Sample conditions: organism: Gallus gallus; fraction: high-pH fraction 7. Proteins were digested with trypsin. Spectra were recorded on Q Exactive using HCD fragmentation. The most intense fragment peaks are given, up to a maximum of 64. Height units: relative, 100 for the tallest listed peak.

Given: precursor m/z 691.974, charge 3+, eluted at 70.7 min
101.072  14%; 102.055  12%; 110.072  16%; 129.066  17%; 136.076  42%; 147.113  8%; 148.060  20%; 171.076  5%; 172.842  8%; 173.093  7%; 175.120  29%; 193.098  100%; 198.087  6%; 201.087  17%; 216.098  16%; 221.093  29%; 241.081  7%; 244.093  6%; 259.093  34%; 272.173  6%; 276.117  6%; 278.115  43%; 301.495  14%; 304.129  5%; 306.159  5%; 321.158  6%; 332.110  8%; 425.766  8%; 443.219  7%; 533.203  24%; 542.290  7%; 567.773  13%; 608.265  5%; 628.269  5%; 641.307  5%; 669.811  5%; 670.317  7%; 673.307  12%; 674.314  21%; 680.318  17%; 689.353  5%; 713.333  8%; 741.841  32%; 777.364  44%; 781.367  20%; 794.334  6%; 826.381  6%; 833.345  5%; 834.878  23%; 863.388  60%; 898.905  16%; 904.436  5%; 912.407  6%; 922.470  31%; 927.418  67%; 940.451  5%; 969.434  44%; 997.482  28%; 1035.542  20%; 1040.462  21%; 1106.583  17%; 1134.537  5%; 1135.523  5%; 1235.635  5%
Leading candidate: GYGAGDAGSGFHGGGHFVHMR, 99%
Modified residues: none | Chemical formula: C90H124N30O26S | Theoretical neutral mass: 2072.9024 Da | Share of listed intensity explained: 60% | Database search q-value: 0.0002 | Neutral mass: 2072.900 Da | Peptide ends: one end was not made by the enzyme | Stretches of unproven order: G1-Y2, G14-H16
Matched peaks: 175.120 (y1 +R), 306.159 (y2 +M), 443.219 (y3 +H), 542.290 (y4 +V), 689.353 (y5 +F), 940.451 (y8 +GGH), 997.482 (y9 +G), 1134.537 (y10 +H), 567.773 (y10++), 641.307 (y11++ +F), 669.811 (y12++ +G), 713.333 (y13++ +S), 741.841 (y14++ +G), 777.364 (y15++ +A), 834.878 (y16++ +D), 863.388 (y17++ +G), 898.905 (y18++ +A), 927.418 (y19++ +G), 221.093 (b2 +GY), 278.115 (b3 +G), 193.098 (a2), 101.072 (internal-GA-CO), 129.066 (internal-GA), 198.087 (internal-AGS-H2O), 216.098 (internal-AGS), 244.093 (internal-AGD), 110.072 (Imm-H), 136.076 (Imm-Y), 670.317 (y12++ M+1)